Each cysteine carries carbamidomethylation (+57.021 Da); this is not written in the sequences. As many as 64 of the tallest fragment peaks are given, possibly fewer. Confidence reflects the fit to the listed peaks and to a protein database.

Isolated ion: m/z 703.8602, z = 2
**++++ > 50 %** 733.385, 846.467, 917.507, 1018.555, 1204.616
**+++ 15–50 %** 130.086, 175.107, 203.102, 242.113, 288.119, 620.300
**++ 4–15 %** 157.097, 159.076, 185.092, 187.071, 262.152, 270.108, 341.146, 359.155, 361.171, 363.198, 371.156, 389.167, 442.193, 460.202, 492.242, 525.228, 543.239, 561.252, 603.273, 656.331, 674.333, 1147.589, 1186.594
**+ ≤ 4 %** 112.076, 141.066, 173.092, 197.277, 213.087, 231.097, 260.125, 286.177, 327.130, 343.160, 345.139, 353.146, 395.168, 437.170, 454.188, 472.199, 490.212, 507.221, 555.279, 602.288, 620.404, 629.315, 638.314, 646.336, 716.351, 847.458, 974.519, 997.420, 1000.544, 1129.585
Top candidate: TTGETAIIQETSR [high, 99%]
Chemical formula: C57H99N17O24 | Calculated monoisotopic mass: 1405.7049 Da | Source protein: cystathionine gamma-synthase (SMACR_08318, A0A8S8ZR56) | Residues: 140-152 | Organism: Sordaria macrospora | Precursor neutral mass: 1405.706 Da | Order taken from the database: S12-R13
Peak annotations: 262.15 [y2]; 363.20 [y3]; 492.24 [y4]; 620.30 [y5]; 733.39 [y6]; 846.47 [y7]; 917.51 [y8]; 1018.56 [y9]; 1147.59 [y10]; 1204.62 [y11]; 203.10 [b2]; 260.13 [b3]; 389.17 [b4]; 490.21 [b5]; 561.25 [b6]; 674.33 [b7]; 602.29 [y5-H2O]; 603.27 [y5-NH3]; 716.35 [y6-NH3]; 1000.54 [y9-H2O]; 1129.59 [y10-H2O]; 185.09 [b2-H2O]; 242.11 [b3-H2O]; 371.16 [b4-H2O]; 472.20 [b5-H2O]; 543.24 [b6-H2O]; 656.33 [b7-H2O]; 175.11 [a2]; 361.17 [a4]; 646.34 [a7]; 141.07 [int(TG-H2O)]; 159.08 [int(TG)]; 173.09 [int(TA)]; 187.07 [int(GE)]; 213.09 [int(ET-H2O)]; 231.10 [int(ET)]; 270.11 [int(TGE-H2O)]; 286.18 [int(TAI)]; 288.12 [int(TGE)]; 341.15 [int(QET-H2O)]; 359.16 [int(QET)]

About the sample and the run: The sample was obtained from Sordaria macrospora. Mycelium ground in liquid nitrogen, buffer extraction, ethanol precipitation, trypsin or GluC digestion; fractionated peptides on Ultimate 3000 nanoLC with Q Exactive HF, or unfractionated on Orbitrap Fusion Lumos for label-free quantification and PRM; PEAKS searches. The sample: strain: R19027 (wild type); genotype: wild type; genome: PRJNA391581; material: mycelium; time: 7 days; medium: BMM liquid medium; method: trypsin digestion, pH 8. Peptides were generated by digestion with trypsin.